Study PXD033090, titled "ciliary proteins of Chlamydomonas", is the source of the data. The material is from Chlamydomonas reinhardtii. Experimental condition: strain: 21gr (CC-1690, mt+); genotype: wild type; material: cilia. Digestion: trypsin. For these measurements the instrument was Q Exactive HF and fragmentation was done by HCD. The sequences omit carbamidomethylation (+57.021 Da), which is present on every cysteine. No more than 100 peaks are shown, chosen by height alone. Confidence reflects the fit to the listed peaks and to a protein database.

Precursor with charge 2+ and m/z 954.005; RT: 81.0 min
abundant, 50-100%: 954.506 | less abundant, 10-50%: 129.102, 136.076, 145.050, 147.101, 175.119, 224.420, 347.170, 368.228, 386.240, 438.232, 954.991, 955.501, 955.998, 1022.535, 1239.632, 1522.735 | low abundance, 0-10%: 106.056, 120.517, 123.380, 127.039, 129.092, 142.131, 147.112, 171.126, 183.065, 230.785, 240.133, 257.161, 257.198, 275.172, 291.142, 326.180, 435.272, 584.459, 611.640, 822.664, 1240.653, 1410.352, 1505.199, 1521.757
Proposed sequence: KKEPWTDGALLTEYQK
How sure: fairly confident, 90%
Elemental formula: C87H135N21O27
From protein: Uncharacterized protein (CHLRE_06g278194v5, A8J907)
Taxon: Chlamydomonas reinhardtii
Observed mass: 1905.995 Da
Assignments: 129.10 is y1-18 | 136.08 is imm(Y) | 147.11 is y1 | 257.16 is y2-18 | 257.20 is b2 | 275.17 is y2 | 368.23 is b3-18 | 386.24 is b3 | 438.23 is y3 | 1022.54 is y9 | 1521.76 is y13